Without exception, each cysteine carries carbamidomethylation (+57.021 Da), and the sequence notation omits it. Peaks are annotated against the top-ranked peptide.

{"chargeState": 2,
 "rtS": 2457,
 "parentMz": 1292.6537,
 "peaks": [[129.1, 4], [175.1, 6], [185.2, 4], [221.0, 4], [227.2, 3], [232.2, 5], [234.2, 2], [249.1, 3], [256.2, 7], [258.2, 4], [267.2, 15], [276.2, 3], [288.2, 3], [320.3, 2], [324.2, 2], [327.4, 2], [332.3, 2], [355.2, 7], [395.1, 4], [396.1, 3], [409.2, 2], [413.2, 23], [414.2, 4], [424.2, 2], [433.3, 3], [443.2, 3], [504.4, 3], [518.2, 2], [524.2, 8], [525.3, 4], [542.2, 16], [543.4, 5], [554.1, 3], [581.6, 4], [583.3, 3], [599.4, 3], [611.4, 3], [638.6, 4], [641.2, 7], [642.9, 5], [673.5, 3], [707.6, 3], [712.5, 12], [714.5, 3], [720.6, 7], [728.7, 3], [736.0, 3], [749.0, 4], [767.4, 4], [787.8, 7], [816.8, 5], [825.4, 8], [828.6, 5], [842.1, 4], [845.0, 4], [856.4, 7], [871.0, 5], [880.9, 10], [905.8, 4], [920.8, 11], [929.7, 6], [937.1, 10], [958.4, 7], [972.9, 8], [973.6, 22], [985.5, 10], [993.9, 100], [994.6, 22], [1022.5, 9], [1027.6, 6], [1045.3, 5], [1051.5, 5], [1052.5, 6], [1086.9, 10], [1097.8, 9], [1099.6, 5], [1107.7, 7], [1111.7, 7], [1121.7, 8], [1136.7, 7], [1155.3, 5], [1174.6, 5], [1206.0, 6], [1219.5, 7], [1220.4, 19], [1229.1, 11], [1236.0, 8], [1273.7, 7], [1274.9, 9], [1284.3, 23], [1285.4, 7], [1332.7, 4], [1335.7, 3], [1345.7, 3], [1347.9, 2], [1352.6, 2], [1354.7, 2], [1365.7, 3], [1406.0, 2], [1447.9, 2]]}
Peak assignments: 129.1 (y1-H2O), 185.2 (b2), 256.2 (b3), 258.2 (y2-H2O), 276.2 (y2), 327.4 (a4), 355.2 (b4), 395.1 (y3-H2O), 413.2 (y3), 414.2 (y3 isotope), 524.2 (y4-H2O), 542.2 (y4), 543.4 (y4 isotope), 599.4 (b6), 641.2 (y5), 712.5 (y6), 767.4 (b8), 825.4 (y7), 880.9 (b16²⁺), 937.1 (b17²⁺), 993.9 (y17²⁺), 1052.5 (b10), 1219.5 (y10), 1332.7 (y11), 1347.9 (b13-H2O), 1365.7 (b13)
Putative peptide: LAAVEDPAEREALHEQLAVEHEK [confident]
Mods: none; Molecular formula: C111H178N32O39; Calculated monoisotopic mass: 2583.2929 Da; Error: -0.0 ppm; Backbone bonds with an ion: 14 of 22; Species: Mycolicibacterium smegmatis; Precursor neutral mass: 2583.293 Da; Order not shown by the fragments: L1-A2, E5-D6, P7-A8, E9-R10, E11-A12, H14-Q16, E22-K23

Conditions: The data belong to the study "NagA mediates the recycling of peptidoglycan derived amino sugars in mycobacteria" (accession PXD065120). The sample originates from Mycolicibacterium smegmatis. Sample conditions: material: whole cells; medium: Middlebrook 7H9; time: mid-exponential phase (OD600 0.8); genotype: wild type. Protease: trypsin. Analysis was carried out on Orbitrap Fusion. Fragment masses are of low resolution, good to about 0.5 m/z.